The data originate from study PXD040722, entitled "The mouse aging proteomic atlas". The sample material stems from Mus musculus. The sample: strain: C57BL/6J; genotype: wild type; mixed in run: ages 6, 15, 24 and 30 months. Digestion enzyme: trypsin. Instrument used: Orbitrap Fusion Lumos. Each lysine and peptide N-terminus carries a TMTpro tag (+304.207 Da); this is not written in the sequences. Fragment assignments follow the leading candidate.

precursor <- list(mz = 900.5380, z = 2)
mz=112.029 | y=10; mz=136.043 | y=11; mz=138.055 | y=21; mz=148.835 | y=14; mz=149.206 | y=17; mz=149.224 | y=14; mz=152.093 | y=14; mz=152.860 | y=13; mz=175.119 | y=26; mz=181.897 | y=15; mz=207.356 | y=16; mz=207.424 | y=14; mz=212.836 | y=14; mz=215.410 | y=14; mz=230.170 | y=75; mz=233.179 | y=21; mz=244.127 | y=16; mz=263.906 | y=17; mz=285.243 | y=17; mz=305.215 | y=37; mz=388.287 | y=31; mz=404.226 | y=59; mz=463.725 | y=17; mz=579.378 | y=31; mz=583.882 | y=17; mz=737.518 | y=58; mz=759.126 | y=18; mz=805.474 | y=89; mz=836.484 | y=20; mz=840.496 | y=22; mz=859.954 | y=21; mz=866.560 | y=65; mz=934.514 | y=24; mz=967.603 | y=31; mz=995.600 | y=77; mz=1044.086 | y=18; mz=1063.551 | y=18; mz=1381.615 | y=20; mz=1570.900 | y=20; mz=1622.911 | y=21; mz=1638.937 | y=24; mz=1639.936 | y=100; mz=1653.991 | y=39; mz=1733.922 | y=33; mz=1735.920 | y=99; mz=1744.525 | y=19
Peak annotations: y2 +KQ (579.378); y4 +PE (805.474); y5 +E (934.514); y6 +E (1063.551); b1 +K (737.518); b2 +E (866.560); b3 +E (995.600); b6 +PEK (1653.991); a3 (967.603); whole tag (305.215)
First choice: KEEPEKQ - 90%
Elemental formula: C61[13C]21H137N13[15N]6O24
Precursor error: +0.2 ppm
Share of listed intensity explained: 34%
Cleavages seen: 5 of 6
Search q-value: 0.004